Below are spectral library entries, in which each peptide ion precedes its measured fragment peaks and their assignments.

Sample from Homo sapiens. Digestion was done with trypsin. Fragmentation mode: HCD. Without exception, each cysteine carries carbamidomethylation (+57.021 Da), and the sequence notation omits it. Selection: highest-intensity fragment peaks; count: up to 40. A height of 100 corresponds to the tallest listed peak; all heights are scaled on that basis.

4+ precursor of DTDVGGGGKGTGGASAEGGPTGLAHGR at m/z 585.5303
102.055 10 E immonium
129.102 23
144.066 33
159.077 12 GT internal
175.119 13 y1
187.108 37 DV-CO internal
189.087 53 a2
199.071 52 b2-H2O
215.102 10 DV internal
217.082 39 b2
232.141 23 y2
305.674 10 y6 2+
314.098 66 b3-H2O
332.109 100 b3
369.199 20 y3
385.180 16 b9-H2O 2+
403.182 17 a4
404.725 47 y8 2+
431.176 11 b4
433.236 28 y9 2+
440.236 38 y4
461.746 41 y10 2+
517.261 14 y11-H2O 2+
526.268 15 y11 2+
561.785 18 y12 2+
605.302 12 y13 2+
610.343 34 y6
630.976 19
636.981 65 y23 3+
700.340 14
708.347 16 y25 3+
711.393 16 y7
769.356 11
787.378 10
808.443 40 y8
858.398 11
865.465 14 y9
922.485 51 y10
987.446 10
1051.529 17 y11
Chance of being right: 0.99

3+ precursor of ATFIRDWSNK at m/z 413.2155
100.076 45
110.060 15
110.071 14
120.081 53 F immonium
127.087 16
129.102 100 y1-H2O
130.065 22
130.086 27 y1-NH3
136.075 16
145.097 46 a2
147.113 34 y1
159.091 13 W immonium
173.092 22 b2
175.118 6
201.123 7
221.128 17
226.118 21
231.112 6
233.164 15
244.128 9 y2-NH3
258.161 14
261.155 14 y2
327.697 6
348.187 9 y3
403.201 6 y6 2+
404.251 6
405.215 10
459.743 25 y7 2+
472.287 8
524.762 9 y8-NH3 2+
532.291 12 FIRD internal
533.277 49 y8 2+
541.308 16
583.800 22 y9 2+
640.371 7
788.367 6 y6-NH3
805.398 13 y6
919.447 12
920.429 15
1021.469 7
Chance of being right: 0.99

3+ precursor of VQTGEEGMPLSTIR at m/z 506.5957
159.077 2 TG internal
175.120 7 y1
183.150 20 PL-CO internal
187.072 5 GE internal
211.110 2 b2-NH3
211.145 8 PL internal
228.135 7 b2
284.162 2
288.120 4 TGE internal
298.105 3 GEE-H2O internal
316.115 4 GEE internal
322.650 2
329.183 3 b3
334.710 6 y6-H2O 2+
343.715 47 y6 2+
381.143 2
389.253 5 y3
399.152 4
417.162 3 TGEE internal
456.174 3
474.186 5
476.285 56 y4
497.239 3 b5-H2O
515.249 4 b5
567.209 3
573.257 3
585.218 3
587.220 2
589.370 30 y5
665.290 2
666.279 3
668.411 4 y6-H2O
669.400 4 y6-NH3
683.303 12 b7-H2O
686.423 100 y6
701.313 12 b7
814.343 4 b8-H2O
815.336 2 b8-NH3
832.355 3 b8
874.484 3 y8
Chance of being right: 0.99

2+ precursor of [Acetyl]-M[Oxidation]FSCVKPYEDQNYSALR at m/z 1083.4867
120.080 9 F immonium
129.102 9
166.053 12
175.118 7 y1
190.053 30 b1
228.169 5 VK internal
235.106 5 FS internal
237.090 7
245.076 4 ED internal
248.069 5 SC internal
256.129 5
260.106 5 CV internal
273.122 5 b2-CH4SO
337.121 21 b2
342.144 7
348.120 5
377.126 7 FSC-H2O internal
395.137 6 FSC internal
406.142 7 b3-H2O
411.166 12
424.154 14 b3
440.213 8
475.163 8
502.174 6
528.242 4
566.171 7 b4-H2O
678.814 5
742.360 6 y12 2+
851.437 14 y7
952.408 4
966.459 6 y8
1051.484 9 p-CH4SO 2+
1095.504 4 y9
1120.505 9
1259.557 5
1355.619 100 y11
1483.711 15 y12
1485.732 4
1582.774 6 y13
1880.815 5
Chance of being right: 0.99